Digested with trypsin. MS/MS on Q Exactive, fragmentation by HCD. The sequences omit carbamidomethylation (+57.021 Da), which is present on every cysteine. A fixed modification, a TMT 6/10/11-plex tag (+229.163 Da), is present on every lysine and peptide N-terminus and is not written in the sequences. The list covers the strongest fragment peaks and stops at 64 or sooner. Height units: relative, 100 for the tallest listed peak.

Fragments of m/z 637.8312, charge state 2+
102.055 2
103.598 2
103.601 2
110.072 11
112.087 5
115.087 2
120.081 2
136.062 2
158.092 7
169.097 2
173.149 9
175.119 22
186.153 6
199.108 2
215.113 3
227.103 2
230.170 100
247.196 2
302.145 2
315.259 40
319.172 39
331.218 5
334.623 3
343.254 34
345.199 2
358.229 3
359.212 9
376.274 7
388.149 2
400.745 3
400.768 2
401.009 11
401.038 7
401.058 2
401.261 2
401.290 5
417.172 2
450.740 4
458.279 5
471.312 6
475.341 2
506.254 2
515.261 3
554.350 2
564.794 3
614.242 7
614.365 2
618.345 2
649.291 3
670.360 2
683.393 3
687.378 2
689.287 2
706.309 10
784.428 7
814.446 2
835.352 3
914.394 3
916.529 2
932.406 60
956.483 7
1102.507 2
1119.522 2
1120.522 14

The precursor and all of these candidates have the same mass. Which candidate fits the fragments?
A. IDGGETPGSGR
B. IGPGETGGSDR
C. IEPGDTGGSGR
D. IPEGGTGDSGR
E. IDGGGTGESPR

D fits best. Counting the matched b and y ions gives 6 for A, 6 for B, 7 for C, 9 for D and 4 for E.

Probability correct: 0.99
Peaks accounted for:
mz,ion
175.119,y1
319.172,y3
649.291,y7
706.309,y8
835.352,y9
932.406,y10
343.254,b1
683.393,b5
956.483,b8
158.092,y1-NH3
215.113,y2-NH3
302.145,y3-NH3
417.172,y4-NH3
689.287,y8-NH3
914.394,y10-H2O
315.259,a1
199.108,PE-CO internal
227.103,PE internal
102.055,imm. E
112.087,imm. R-NH3
230.170,tag ion